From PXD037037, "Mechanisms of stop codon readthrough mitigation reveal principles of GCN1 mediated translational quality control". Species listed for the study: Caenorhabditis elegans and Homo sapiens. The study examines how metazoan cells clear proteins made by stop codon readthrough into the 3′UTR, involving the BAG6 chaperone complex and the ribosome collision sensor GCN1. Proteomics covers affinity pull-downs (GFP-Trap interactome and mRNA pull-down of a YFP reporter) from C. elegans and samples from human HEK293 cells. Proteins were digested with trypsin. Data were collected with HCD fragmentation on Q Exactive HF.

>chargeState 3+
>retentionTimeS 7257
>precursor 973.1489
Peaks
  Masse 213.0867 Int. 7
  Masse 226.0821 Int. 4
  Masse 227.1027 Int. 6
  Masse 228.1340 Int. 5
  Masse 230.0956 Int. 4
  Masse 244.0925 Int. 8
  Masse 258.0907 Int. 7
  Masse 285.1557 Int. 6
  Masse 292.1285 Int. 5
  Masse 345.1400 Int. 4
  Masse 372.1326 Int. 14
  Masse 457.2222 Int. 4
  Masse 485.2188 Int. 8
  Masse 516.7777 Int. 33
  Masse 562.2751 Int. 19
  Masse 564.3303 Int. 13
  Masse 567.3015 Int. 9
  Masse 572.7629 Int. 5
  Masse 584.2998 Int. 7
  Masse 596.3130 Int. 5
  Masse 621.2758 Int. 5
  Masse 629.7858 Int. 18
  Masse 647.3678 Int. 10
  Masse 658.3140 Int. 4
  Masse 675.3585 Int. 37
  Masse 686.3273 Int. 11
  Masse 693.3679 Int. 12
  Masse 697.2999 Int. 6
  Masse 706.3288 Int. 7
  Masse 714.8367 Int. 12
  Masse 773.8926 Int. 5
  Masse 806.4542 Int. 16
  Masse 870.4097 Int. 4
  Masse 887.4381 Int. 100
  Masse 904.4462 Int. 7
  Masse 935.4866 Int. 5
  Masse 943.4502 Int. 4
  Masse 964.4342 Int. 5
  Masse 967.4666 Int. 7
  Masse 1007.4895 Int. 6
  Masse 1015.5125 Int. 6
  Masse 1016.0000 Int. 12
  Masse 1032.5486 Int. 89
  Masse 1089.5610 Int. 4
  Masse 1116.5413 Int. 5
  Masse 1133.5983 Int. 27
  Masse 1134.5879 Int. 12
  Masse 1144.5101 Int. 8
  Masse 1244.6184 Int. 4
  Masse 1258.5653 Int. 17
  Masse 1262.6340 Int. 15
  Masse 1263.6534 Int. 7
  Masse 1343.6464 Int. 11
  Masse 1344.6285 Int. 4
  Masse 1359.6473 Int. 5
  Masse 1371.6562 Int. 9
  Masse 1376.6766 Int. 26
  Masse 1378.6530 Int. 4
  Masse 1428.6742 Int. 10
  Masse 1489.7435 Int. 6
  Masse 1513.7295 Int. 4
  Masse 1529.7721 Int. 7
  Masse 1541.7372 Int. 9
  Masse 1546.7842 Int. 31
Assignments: y4 564.3303 | y5 +E 693.3679 | y6 +I 806.4542 | y7 +E 935.4866 | y8 +P 1032.5486 | y8^2 516.7777 | y9 +T 1133.5983 | y9^2 567.3015 | y10 +E 1262.6340 | y11 +N 1376.6766 | y12 +L 1489.7435 | y13 +G 1546.7842 | y13^2 773.8926 | y16^2 +C(cam)NI 967.4666 | y17^2 +P 1016.0000 | b2 +YQ 292.1285 | b4 +NR 562.2751 | b5 +I 675.3585 | b7 +PD 887.4381 | b9 +PC(cam) 1144.5101 | b9^2 572.7629 | b10 +N 1258.5653 | b10^2 629.7858 | b11 +I 1371.6562 | b11^2 686.3273 | b12 +G 1428.6742 | b12^2 714.8367 | b13 +L 1541.7372 | b16^2 +NET 943.4502 | y8-17 1015.5125 | y10-18 1244.6184 | y11-17 1359.6473 | y13-17 1529.7721 | y17-17^2 1007.4895 | b7-17 870.4097 | b10-17^2 621.2758 | b12-17^2 706.3288 | a11 1343.6464 | int. PD 213.0867 | int. NE-18 226.0821 | int. PE 227.1027 | int. NI 228.1340 | int. PC(cam)-28 230.0956 | int. NE 244.0925 | int. PC(cam) 258.0907 | int. NIG 285.1557 | int. NET 345.1400 | int. PC(cam)N 372.1326 | int. PC(cam)NI 485.2188 | int. PDPC(cam)NI 697.2999
Proposed sequence: YQNRIPDPC(cam)NIGLNETPEIENRFK
Reliability: 99%
Mods: carbamidomethylation on C9; Formula: C126H197N37O41S; Error: +2.1 ppm; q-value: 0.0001; Protein: ATP synthase subunit d, mitochondrial (atp-5, Q17763); Taxon: Caenorhabditis elegans; Measured neutral mass: 2916.425 Da